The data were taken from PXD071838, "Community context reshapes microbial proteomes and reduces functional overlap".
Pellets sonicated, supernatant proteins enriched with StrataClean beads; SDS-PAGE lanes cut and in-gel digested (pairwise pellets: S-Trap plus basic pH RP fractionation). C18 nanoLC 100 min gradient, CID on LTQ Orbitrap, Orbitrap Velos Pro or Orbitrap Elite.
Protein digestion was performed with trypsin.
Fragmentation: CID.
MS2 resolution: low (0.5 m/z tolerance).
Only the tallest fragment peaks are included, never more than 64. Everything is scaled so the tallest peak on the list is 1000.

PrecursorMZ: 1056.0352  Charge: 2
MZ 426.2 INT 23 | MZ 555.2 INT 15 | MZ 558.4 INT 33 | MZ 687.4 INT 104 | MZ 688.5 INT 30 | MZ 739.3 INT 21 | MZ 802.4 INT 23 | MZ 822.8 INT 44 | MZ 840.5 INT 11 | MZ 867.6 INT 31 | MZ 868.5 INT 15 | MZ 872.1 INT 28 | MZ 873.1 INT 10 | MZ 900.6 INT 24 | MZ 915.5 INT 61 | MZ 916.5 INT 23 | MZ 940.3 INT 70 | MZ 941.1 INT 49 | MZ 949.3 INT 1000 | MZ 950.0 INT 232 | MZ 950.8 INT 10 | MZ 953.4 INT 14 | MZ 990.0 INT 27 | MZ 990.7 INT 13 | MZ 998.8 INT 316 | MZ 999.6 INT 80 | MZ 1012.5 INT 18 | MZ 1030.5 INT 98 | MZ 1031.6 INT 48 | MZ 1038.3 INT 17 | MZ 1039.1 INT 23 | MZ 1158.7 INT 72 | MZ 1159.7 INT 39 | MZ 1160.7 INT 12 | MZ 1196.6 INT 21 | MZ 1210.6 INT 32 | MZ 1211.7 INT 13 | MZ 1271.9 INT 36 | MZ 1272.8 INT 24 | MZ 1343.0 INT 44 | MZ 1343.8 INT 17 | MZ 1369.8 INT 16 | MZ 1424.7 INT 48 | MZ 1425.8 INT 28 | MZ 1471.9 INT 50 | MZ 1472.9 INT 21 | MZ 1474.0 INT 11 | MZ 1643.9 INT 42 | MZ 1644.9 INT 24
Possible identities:
  DVPGVGDEALKDLDENGVIR: 0.99
Chemical formula: C89H147N25O34; Theoretical neutral mass: 2110.0542 Da; Precursor mass error: +0.8 ppm; Cleavages seen: 13 of 19; Measured neutral mass: 2110.056 Da; Order not shown by the fragments: G6-D7, E8-A9, N16-R20
Marked peaks:
y5 558.4
y6 687.4
y7 802.4
y8 915.5
y9 1030.5
y10 1158.7
y13 1471.9
y15 1643.9
y16^2+ 872.1
y17^2+ 900.6
y18^2+ 949.3
y19^2+ 998.8
b9 840.5
b10 953.4
b12 1196.6
b14 1424.7
y6 iso1 688.5
y8 iso1 916.5
y9 iso1 1031.6
y10 iso1 1159.7
b14 iso1 1425.8
y13 iso1 1472.9
y15 iso1 1644.9